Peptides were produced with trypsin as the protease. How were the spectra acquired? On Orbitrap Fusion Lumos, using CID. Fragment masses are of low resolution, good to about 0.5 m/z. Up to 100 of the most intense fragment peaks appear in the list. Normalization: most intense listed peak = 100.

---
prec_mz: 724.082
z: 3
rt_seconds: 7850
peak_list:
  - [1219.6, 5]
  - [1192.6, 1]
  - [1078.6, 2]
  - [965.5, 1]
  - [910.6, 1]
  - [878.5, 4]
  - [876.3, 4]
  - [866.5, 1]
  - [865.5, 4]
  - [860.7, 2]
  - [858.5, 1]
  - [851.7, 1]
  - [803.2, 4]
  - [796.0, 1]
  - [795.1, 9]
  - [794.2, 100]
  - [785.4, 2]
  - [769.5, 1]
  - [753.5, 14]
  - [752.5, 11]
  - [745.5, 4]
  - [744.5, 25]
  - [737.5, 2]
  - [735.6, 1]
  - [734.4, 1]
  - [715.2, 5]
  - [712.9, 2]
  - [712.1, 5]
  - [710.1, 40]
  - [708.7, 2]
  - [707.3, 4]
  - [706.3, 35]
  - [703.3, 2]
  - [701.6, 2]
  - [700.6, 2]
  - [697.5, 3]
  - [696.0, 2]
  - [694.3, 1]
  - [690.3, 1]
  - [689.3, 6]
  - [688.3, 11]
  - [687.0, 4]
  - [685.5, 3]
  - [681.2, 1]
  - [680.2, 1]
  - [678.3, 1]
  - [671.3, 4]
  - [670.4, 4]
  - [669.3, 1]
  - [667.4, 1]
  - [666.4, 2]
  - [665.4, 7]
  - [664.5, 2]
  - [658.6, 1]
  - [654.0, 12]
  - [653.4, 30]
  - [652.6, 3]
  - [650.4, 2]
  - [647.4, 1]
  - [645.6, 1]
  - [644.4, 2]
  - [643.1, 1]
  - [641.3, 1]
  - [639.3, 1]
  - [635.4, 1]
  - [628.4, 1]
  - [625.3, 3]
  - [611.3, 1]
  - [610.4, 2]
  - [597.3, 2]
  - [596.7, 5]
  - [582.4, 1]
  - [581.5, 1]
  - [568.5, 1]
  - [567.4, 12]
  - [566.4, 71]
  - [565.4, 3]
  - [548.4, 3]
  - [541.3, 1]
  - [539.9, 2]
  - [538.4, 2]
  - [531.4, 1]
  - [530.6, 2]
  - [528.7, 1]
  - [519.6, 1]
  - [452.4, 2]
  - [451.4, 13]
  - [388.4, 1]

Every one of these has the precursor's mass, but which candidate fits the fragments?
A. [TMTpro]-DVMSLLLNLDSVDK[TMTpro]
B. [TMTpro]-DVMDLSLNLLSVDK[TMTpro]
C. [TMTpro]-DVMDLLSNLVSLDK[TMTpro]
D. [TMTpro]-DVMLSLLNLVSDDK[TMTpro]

B - [TMTpro]-DVMDLSLNLLSVDK[TMTpro]. The b and y ions that match come to 8 for A, 13 for B, 10 for C and 6 for D.

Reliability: 99%
Ions assigned:
* 794.2 = b12-H2O^2
* 566.4 = y2
* 710.1 = b10^2
* 653.4 = b9^2
* 744.5 = b11-H2O^2
* 753.5 = b11^2
* 451.4 = y1
* 567.4 = y2 isotope
* 752.5 = y4
* 665.4 = y3
* 803.2 = b12^2
* 878.5 = b5
* 865.5 = y5
* 876.3 = y13^2
* 548.4 = y2-H2O
* 1078.6 = b7
* 539.9 = b7^2
* 666.4 = y3 isotope
* 452.4 = y1 isotope
* 866.5 = y5 isotope